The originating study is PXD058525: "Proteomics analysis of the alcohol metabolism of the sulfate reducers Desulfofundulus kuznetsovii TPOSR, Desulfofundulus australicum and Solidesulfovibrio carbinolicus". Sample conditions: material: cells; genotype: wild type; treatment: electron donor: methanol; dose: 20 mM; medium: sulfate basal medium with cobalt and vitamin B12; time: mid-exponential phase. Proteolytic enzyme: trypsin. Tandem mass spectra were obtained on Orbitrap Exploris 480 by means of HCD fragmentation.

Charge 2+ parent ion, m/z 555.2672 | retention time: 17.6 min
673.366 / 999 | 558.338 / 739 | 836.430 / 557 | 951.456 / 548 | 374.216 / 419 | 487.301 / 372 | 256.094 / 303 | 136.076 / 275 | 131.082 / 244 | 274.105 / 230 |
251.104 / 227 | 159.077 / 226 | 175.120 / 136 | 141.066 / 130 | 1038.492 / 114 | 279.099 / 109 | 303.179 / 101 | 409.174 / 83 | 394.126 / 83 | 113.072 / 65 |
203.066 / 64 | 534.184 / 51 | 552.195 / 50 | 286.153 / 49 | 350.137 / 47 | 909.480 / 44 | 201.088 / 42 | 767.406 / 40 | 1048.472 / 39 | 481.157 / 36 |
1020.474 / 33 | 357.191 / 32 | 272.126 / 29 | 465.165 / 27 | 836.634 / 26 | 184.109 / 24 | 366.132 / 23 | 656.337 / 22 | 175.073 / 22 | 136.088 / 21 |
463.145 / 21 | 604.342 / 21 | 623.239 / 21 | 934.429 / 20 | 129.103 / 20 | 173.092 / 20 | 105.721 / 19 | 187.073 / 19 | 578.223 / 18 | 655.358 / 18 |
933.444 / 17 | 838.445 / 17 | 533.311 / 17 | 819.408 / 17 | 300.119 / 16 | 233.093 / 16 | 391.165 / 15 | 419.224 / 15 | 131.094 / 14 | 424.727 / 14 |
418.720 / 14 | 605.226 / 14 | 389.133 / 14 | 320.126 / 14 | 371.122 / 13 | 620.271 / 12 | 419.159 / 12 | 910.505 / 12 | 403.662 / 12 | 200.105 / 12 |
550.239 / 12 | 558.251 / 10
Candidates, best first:
1. ASDYDALAQR: 99%
Modifications: none
Monoisotopic mass: 1108.5149 Da
Matched intensity: 90%
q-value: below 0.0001
Source protein: Glutamate-1-semialdehyde 2,1-aminomutase (hemL, A0A4P6HX69)
Neutral mass: 1108.520 Da
Order not fixed by the main ion series: none
Fragment assignments: 175.120: y1+ | 303.179: y2+ | 374.216: y3+ | 487.301: y4+ | 558.338: y5+ | 673.366: y6+ | 836.430: y7+ | 418.720: y7++ | 951.456: y8+ | 1038.492: y9+ | 159.077: b2+ | 274.105: b3+ | 552.195: b5+ | 623.239: b6+ | 286.153: y2-NH3+ | 357.191: y3-NH3+ | 655.358: y6-H2O+ | 656.337: y6-NH3+ | 819.408: y7-NH3+ | 933.444: y8-H2O+ | 934.429: y8-NH3+ | 1020.474: y9-H2O+ | 141.066: b2-H2O+ | 256.094: b3-H2O+ | 419.159: b4-H2O+ | 534.184: b5-H2O+ | 605.226: b6-H2O+ | 131.082: a2+ | 175.073: int. SD-CO | 187.073: int. DA | 200.105: int. AQ | 203.066: int. SD | 251.104: int. DY-CO | 279.099: int. DY | 350.137: int. YDA | 366.132: int. SDY | 394.126: int. DYD | 465.165: int. DYDA | 481.157: int. SDYD | 136.076: Imm-Y | 419.224: y7++ iso1